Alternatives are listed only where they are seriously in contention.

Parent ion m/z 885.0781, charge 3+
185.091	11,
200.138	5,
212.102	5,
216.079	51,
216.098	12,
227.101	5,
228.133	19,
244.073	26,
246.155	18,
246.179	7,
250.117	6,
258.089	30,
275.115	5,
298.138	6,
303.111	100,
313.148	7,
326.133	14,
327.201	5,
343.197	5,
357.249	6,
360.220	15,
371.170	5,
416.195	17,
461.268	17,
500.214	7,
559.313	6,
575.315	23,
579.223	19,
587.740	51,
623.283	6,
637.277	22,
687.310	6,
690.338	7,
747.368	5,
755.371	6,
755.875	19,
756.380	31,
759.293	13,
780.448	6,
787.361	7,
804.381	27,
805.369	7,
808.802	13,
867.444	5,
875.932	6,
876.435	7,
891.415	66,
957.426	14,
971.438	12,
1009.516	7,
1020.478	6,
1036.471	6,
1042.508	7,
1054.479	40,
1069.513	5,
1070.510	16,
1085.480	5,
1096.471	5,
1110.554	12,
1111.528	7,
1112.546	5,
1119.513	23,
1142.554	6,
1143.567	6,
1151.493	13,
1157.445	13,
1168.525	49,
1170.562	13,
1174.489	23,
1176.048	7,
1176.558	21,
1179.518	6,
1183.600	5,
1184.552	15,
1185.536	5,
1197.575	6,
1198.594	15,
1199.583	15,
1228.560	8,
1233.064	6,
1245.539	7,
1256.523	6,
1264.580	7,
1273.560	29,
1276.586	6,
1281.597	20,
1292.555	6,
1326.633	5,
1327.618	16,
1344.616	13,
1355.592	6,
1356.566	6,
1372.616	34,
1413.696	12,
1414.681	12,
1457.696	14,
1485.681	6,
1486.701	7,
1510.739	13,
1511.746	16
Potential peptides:
#1 [+57.0215]-MNLEENDRDVVINYSNDNTNVK (75%)
#2 M[+57.0215]NLEENDRDVVINYSNDNTNVK (10%)
The fragments leave the site open.
Protein match: Gfo/Idh/MocA-like oxidoreductase N-terminal domain-containing protein (PHATRDRAFT_49287, B7GA38)
Protein positions: 151-172
Measured neutral mass: 2652.212 Da
Fragment annotation for the leading candidate: b2+ = 303.111, y8+ = 891.415, b9++ = 587.740, y10+ = 1168.525, y9+ = 1054.479, b11+ = 1372.616, b10+ = 1273.560, y7+ = 804.381, y5+ = 575.315, b9+ = 1174.489, y19++ = 1119.513, b10++ = 637.277, y11+ = 1281.597, int NL = 228.133, b9-NH3++ = 579.223, y4+ = 461.268, b3+ = 416.195, y3+ = 360.220, a12+ = 1457.696, a11+ = 1344.616, b9-NH3+ = 1157.445, y10-NH3+ = 1151.493, int NT = 216.098, y15++ iso1 = 876.435, y20++ = 1176.048, y6+ = 690.338, y2+ = 246.179, y7-NH3+ = 787.361, b21-NH3++ = 1245.539, y11-NH3+ = 1264.580, b12+ = 1485.681, b10-NH3+ = 1256.523, y21++ = 1233.064, y15++ = 875.932, y9-H2O+ = 1036.471, b11-NH3+ = 1355.592, a2+ = 275.115, y3-NH3+ = 343.197, int NL-CO = 200.138, int VIN = 327.201

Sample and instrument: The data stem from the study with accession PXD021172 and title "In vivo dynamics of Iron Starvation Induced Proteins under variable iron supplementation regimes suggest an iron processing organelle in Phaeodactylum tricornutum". Species sampled: Phaeodactylum tricornutum. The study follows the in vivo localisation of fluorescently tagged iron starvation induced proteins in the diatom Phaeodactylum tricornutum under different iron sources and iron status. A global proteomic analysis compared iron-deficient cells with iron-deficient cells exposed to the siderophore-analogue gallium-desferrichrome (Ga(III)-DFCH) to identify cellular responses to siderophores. Cells grown in Mf medium, then 3 days iron-deficient ± 1 µM Ga(III)-DFCH; sonication with digitonin, acetone precipitation, trypsin digestion, ZipTip desalting; nanoLC C18 50 cm, 2 h gradient, Q Exactive Plus, HCD Top20 DDA. Conditions of this sample: material: cells. The peptides come from proteins digested with trypsin. Data were collected on Q Exactive Plus.